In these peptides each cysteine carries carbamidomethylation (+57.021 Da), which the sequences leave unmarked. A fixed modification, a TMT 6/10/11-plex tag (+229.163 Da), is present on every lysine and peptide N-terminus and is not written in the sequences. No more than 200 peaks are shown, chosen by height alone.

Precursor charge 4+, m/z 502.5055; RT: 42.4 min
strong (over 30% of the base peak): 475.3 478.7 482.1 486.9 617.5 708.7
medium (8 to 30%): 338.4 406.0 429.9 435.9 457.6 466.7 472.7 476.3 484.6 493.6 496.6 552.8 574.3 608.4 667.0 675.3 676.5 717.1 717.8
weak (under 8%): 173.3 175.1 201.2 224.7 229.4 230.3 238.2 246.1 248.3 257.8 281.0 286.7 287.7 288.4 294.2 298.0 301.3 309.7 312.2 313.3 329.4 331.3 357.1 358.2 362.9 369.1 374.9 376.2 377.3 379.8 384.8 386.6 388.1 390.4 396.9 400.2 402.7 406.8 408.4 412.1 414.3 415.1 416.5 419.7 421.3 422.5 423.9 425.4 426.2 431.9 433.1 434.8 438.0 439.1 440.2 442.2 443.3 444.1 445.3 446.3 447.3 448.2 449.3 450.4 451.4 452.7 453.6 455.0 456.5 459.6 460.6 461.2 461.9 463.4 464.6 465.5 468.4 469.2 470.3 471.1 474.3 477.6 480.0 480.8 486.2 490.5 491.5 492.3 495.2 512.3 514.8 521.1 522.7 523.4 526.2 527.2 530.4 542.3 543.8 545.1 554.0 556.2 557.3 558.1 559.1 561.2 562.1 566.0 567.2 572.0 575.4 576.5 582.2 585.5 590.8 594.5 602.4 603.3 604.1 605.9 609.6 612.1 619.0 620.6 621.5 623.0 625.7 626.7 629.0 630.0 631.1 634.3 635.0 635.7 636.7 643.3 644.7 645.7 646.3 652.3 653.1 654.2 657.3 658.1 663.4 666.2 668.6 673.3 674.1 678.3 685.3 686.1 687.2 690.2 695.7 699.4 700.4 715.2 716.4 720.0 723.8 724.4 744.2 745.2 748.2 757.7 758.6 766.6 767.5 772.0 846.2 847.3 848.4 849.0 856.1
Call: AM[Oxidation]LGTHTM[Oxidation]EVTVYHR
Certainty: 0.99
Other candidates: -
Elemental formula: C83[13C]4H140N23[15N]O26S2
Precursor mass error: +0.6 ppm
Bond coverage: 8 of 14
Protein's organism: Homo sapiens
Order taken from the database: A1-M2, L3-M8
Identified fragments: y1 = 175.1, y2 = 312.2, y5^2 = 338.4, b2 = 448.2, y3 = 475.3, y3 isotope = 476.3, b8^2 = 552.8, y4 = 574.3, y4 isotope = 575.4, b9-18^2 = 608.4, b9^2 = 617.5, b10^2 = 667.0, y5 = 675.3, y5 isotope = 676.5, b11-18^2 = 708.7, b11^2 = 717.8

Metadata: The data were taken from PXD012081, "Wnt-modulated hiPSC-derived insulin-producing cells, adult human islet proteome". Sample origin: Homo sapiens. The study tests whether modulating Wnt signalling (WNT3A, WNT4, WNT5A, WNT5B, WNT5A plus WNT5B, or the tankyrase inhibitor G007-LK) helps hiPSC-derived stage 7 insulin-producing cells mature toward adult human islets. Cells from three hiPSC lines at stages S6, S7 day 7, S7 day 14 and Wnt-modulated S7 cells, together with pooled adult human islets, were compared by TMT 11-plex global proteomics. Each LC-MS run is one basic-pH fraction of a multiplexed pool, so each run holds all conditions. Conditions of this sample: run type: fraction series; material: hiPSC-derived pancreatic endocrine cells and adult pancreatic islets (mixed in TMT pool); extract: basic pH reversed-phase peptide fraction. The proteins underwent trypsin digestion. Spectra were recorded on Orbitrap Fusion using CID fragmentation. MS2 resolution: low (0.5 m/z tolerance).